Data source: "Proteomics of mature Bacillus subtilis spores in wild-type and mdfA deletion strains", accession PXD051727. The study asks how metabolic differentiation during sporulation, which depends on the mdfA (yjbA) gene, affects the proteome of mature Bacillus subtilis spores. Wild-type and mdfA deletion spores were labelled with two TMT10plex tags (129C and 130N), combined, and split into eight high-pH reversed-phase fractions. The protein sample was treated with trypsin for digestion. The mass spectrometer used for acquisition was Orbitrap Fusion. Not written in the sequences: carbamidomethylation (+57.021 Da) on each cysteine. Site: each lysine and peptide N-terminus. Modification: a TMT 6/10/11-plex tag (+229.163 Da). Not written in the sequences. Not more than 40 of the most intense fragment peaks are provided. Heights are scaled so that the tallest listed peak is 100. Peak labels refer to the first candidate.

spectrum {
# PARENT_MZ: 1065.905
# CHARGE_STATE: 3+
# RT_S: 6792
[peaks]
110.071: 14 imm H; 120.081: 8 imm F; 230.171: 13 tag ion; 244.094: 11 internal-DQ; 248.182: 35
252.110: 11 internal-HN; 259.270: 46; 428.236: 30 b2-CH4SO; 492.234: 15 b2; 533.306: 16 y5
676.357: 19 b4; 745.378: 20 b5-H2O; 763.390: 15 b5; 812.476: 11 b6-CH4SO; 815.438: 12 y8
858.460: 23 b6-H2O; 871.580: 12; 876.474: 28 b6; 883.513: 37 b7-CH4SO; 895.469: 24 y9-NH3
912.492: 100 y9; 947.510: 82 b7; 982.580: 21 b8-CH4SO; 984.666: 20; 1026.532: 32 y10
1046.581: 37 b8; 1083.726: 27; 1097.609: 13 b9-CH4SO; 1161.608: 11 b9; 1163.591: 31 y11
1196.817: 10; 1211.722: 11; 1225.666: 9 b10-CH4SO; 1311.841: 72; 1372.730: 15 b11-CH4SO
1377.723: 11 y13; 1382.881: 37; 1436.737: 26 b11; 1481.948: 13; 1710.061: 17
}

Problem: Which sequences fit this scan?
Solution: M(+15.99)N(+0.98)AISLAVDQFVAVLTIHNPPANALSSR (prob. 0.99)

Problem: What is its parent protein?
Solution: Probable enoyl-CoA hydratase (fadB, P94549), residues 1 to 28.

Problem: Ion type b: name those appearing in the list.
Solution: b2, b4, b5, b6, b7, b8, b9 and b11.

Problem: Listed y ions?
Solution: y5, y8, y9, y10, y11 and y13.